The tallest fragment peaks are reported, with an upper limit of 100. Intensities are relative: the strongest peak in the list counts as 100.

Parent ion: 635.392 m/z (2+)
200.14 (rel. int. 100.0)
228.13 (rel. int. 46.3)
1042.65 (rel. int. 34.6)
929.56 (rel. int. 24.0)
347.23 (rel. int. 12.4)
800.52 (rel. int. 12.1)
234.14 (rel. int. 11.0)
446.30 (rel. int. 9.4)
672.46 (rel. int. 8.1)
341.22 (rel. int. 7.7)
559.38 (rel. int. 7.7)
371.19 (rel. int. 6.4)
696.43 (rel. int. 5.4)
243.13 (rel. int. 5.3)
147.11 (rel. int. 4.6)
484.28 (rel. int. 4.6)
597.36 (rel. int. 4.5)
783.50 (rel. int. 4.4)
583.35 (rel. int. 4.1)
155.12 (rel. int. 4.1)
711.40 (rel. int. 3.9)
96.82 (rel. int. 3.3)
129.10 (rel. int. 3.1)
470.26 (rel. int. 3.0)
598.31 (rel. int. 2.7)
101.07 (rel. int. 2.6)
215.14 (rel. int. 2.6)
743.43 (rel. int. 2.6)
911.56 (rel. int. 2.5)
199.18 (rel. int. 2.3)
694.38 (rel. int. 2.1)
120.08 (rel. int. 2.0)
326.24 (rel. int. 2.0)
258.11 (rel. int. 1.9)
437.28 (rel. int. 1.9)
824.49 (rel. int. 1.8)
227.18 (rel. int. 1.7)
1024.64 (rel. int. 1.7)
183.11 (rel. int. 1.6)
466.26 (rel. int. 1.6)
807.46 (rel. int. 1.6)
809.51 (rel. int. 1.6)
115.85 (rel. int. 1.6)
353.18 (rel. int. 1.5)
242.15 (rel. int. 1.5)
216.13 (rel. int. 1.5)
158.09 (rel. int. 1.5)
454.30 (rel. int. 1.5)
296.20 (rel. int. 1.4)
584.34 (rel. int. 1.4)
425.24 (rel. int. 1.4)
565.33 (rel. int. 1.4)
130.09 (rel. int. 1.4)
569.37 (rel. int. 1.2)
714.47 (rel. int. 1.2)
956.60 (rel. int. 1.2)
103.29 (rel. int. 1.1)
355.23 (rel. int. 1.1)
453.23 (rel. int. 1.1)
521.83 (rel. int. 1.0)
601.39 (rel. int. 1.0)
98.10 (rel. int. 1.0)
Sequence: (cam)-GLLEQLLVLSK
Probability: 45%
Neutral mass: 1268.769 Da
Interpreted peaks: Q immonium at 101.07; y1-H2O at 129.10; y1-NH3 at 130.09; y1 at 147.11; int. LL-CO at 199.18; a2 at 200.14; int. LE-CO at 215.14; y2-H2O at 216.13; int. LL at 227.18; b2 at 228.13; y2 at 234.14; int. QL at 242.15; int. LE at 243.13; int. EQ at 258.11; int. LLV at 326.24; b3 at 341.22; y3 at 347.23; int. LEQ-H2O at 353.18; int. QLL at 355.23; int. LEQ at 371.19; y4 at 446.30; int. QLLV at 454.30; b4 at 470.26; int. LLEQ at 484.28; y9^2+ at 521.83; y5 at 559.38; y10-H2O^2+ at 569.37; y6 at 672.46; b6-NH3 at 694.38; b6 at 711.40; y7-NH3 at 783.50; y7 at 800.52; b7-NH3 at 807.46; b7 at 824.49; y8-H2O at 911.56; y8 at 929.56; y9-H2O at 1024.64; y9 at 1042.65

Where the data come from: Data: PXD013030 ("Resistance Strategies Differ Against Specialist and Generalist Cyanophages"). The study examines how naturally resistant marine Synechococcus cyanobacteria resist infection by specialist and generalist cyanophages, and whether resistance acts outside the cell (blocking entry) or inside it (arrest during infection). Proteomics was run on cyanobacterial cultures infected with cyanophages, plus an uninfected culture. Experimental condition: organism: Synechococcus; treatment: cyanophage infection. For digestion, trypsin was used. Mass spectrometer: Q Exactive. Fragmentation method: HCD.